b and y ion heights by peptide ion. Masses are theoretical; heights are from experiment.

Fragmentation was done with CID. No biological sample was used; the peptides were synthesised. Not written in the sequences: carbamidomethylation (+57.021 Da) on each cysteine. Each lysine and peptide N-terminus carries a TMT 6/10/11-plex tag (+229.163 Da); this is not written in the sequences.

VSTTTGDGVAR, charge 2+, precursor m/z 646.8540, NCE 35
246.156 1 y2
329.239 12 b1
345.224 1 y3
388.698 1 y8++
402.246 92 y4
416.271 5 b2
517.318 7 b3
574.294 6 y6
618.366 7 b4
675.342 4 y7
719.414 6 b5
776.435 7 b6
877.437 7 y9
891.462 100 b7
948.484 11 b8
964.469 35 y10
1047.552 12 b9
1118.589 12 b10

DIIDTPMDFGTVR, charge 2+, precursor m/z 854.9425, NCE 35
345.197 21 b1
458.281 16 b2
571.365 15 b3
579.325 92 y5
686.392 100 b4
694.352 2 y6
787.440 22 b5
825.392 2 y7
884.493 1 b6
922.445 17 y8
1015.533 3 b7
1023.493 75 y9
1130.560 57 b8
1138.520 13 y10
1251.604 11 y11
1277.629 2 b9
1334.650 1 b10
1364.688 8 y12
1435.698 1 b11
1534.766 2 b12

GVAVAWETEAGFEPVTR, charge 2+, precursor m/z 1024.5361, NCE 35
287.192 6 b1
386.260 46 b2
438.732 1 y8++
457.297 82 b3
472.288 81 y4
556.366 92 b4
601.330 9 y5
627.403 89 b5
748.399 8 y6
805.420 38 y7
813.482 39 b6
831.910 1 y15++
876.457 79 y8
942.525 64 b7
1005.500 18 y9
1043.572 17 b8
1106.548 73 y10
1172.615 46 b9
1235.590 55 y11
1243.652 33 b10
1300.673 17 b11
1421.670 82 y12
1447.742 18 b12
1492.707 100 y13
1576.785 55 b13
1591.775 30 y14
1662.812 37 y15
1761.881 6 y16
1772.906 2 b15
1873.953 4 b16

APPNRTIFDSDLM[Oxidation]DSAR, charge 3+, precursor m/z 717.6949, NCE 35
301.207 19 b1
333.188 31 y3
563.832 6 b8++
621.346 94 b9++
708.334 12 y6
722.375 44 b11++
778.917 12 b12++
910.393 100 y8
925.939 38 y16++
988.983 6 b16++

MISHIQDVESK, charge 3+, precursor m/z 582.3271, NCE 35
349.696 49 b4++
361.211 2 b1
376.276 18 y1
406.239 29 b5++
463.308 59 y2
467.756 3 y6++
470.268 65 b6++
474.295 6 b2
524.298 7 y7++
527.781 100 b7++
561.327 17 b3
592.350 69 y3
636.343 2 y9++
641.837 58 b9++
685.353 12 b10++
691.419 35 y4
692.885 12 y10++
698.386 51 b4
806.446 48 y5
811.470 28 b5
934.504 21 y6
1047.588 2 y7

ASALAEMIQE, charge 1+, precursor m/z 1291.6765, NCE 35
388.239 4 b2
459.276 11 b3
572.361 24 b4
643.398 26 b5
772.440 81 b6
903.481 100 b7
904.444 5 y8
1016.565 87 b8
1144.623 54 b9

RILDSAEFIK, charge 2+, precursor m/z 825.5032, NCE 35
376.276 29 y1
386.271 5 b1
489.360 6 y2
499.355 2 b2
581.327 3 b8++
612.439 4 b3
636.428 13 y3
637.869 5 b9++
727.466 100 b4
765.471 4 y4
814.498 4 b5
836.508 2 y5
885.536 2 b6
923.540 92 y6
1014.578 10 b7
1038.567 5 y7
1151.651 2 y8
1161.646 6 b8
1264.735 6 y9
1274.731 9 b9